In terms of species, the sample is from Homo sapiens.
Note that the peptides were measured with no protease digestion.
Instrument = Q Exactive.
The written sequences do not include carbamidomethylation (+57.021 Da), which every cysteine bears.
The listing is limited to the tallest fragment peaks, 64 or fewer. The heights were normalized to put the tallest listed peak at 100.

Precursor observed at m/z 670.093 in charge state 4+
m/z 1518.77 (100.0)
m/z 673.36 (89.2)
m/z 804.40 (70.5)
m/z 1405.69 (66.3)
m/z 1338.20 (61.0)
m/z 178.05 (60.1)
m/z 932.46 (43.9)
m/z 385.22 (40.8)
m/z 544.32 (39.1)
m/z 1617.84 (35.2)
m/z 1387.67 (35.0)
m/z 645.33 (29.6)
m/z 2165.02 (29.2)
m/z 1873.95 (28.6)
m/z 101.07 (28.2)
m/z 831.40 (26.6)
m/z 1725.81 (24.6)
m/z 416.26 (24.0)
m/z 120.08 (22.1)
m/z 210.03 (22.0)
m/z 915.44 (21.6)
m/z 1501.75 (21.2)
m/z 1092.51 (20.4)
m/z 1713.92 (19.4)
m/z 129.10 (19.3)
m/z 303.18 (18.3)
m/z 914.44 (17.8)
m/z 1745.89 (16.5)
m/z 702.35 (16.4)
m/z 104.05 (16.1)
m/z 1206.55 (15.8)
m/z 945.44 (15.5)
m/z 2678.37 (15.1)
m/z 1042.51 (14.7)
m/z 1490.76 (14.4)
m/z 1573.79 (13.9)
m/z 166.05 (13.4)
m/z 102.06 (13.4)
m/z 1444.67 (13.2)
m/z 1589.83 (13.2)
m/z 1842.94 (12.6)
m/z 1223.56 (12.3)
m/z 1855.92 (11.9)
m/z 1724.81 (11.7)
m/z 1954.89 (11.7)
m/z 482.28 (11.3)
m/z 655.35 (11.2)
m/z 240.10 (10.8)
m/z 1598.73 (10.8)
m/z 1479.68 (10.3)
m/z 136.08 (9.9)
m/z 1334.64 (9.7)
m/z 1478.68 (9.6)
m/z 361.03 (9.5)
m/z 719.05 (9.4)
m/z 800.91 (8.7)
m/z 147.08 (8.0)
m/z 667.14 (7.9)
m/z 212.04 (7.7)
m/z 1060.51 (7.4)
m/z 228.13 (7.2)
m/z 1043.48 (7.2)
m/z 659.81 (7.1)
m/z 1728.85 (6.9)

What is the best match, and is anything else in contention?
RVEPYGENFNKALVQQMEQLRQ (99%)

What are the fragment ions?
102.06 immonium E; 104.05 immonium M; 120.08 b2-NH3 2+; 136.08 immonium Y; 147.08 y1; 228.13 int VQ; 303.18 y2; 385.22 b3; 416.26 y3; 482.28 b4; 544.32 y4; 645.33 b5; 655.35 y5-H2O; 673.36 y5; 702.35 b6; 800.91 b14-NH3 2+; 804.40 y6; 831.40 b7; 914.44 y7-H2O; 915.44 y7-NH3; 932.46 y7; 945.44 b8; 1042.51 y8-H2O; 1043.48 y8-NH3; 1060.51 y8; 1092.51 b9; 1206.55 b10; 1334.64 b11; 1387.67 b12-H2O; 1405.69 b12; 1490.76 a13; 1501.75 b13-NH3; 1518.77 b13; 1617.84 b14; 1728.85 b15-NH3; 1745.89 b15; 1855.92 b16-H2O; 1873.95 b16

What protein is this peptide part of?
Apolipoprotein A-IV (APOA4, P06727), residues 306 to 327.

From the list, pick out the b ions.
b3, b4, b5, b6, b7, b8, b9, b10, b11, b12, b13, b14, b15 and b16.

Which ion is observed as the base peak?
The ion observed at m/z 1518.77 is b13. It represents the first 13 residues (RVEPYGENFNKAL), charge 1+.